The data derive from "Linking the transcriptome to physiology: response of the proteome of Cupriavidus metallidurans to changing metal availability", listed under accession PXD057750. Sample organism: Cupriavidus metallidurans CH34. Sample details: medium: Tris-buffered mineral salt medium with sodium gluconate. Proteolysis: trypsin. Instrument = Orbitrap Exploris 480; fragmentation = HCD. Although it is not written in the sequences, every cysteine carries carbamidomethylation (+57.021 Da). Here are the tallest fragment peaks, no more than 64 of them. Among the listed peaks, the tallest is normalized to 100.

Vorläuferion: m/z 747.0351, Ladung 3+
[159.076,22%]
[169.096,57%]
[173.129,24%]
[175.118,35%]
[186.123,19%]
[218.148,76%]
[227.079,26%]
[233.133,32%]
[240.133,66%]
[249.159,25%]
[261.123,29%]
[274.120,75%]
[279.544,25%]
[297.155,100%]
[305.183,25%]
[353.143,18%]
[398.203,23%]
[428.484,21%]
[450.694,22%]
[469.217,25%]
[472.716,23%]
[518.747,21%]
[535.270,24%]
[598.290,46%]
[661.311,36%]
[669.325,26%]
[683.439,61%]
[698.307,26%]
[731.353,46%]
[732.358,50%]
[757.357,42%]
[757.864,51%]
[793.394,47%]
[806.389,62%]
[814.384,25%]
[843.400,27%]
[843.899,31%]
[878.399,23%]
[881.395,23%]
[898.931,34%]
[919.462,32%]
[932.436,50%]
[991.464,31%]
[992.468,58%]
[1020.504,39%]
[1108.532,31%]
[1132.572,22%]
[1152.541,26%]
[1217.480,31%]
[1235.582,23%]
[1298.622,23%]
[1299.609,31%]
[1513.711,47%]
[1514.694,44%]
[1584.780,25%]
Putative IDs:
1. GTVPAQTASGAFMTLHAHQDAK (0.99)
Calculated mass: 2238.0852 Da
Explained intensity: 39%
Cleavages seen: 11 of 21
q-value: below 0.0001
From protein: Copper chaperone PCu(A)C (Rmet_0137, Q1LS53)
Taxon: Cupriavidus metallidurans
Precursor neutral mass: 2238.083 Da
Stretches of unproven order: G1-T2, P4-Q6, T7-A8, S9-A11, F12-M13, H18-D20, A21-K22
What each peak is: 297.155 = internal PAQ; 218.148 = y2; 240.133 = b3-18; 806.389 = y7; 757.864 = y14^2 iso1; 1513.711 = y14; 598.290 = y5; 757.357 = y14^2; 1020.504 = y9; 898.931 = y17-17^2; 919.462 = y8; 991.464 = y19^2; 843.899 = y16^2 iso1; 843.400 = y16^2; 669.325 = y6; 398.203 = internal PAQT; 1298.622 = y11; 159.076 = b2